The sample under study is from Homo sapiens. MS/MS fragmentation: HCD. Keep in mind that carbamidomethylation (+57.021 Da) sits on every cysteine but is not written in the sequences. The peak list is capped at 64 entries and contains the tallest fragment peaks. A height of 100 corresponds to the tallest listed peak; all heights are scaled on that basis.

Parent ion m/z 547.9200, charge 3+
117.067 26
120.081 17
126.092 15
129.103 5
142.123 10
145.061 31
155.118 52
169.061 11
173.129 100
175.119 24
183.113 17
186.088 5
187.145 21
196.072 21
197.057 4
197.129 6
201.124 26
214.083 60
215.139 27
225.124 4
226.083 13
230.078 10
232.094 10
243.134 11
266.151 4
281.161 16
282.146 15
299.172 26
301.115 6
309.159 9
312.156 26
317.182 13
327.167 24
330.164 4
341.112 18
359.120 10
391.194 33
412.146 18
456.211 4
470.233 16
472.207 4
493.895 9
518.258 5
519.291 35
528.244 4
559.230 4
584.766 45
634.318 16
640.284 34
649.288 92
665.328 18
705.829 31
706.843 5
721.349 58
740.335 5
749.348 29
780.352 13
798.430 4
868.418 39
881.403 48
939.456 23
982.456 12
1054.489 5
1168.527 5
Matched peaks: 117.067: a2 | 120.081: F immonium | 145.061: b2 | 173.129: int SL-CO | 175.119: y1 | 183.113: int SL-H2O | 201.124: int SL | 214.083: b3-H2O | 215.139: int LE-CO | 225.124: int LE-H2O | 230.078: int ND | 232.094: b3 | 243.134: int LE | 301.115: int NDA | 327.167: b4-H2O | 341.112: int END-H2O | 359.120: int END | 391.194: y3 | 456.211: b5-H2O | 470.233: y8^2+ | 472.207: int LEND | 519.291: y4 | 584.766: y10^2+ | 634.318: y5 | 640.284: y11-H2O^2+ | 649.288: y11^2+ | 705.829: y12^2+ | 721.349: y6 | 740.335: y13-H2O^2+ | 749.348: y13^2+ | 868.418: y7 | 939.456: y8 | 1054.489: y9 | 1168.527: y10
Possible identities: {"GSSLENDAFSDKSER": 0.99}
Formula: C66H104N20O29
Theoretical neutral mass: 1640.7278 Da
Precursor error: +6.3 ppm
Backbone bonds with an ion: 12 of 14
Taxon: Homo sapiens
Observed mass: 1640.738 Da
Stretches of unproven order: G1-S2, S13-E14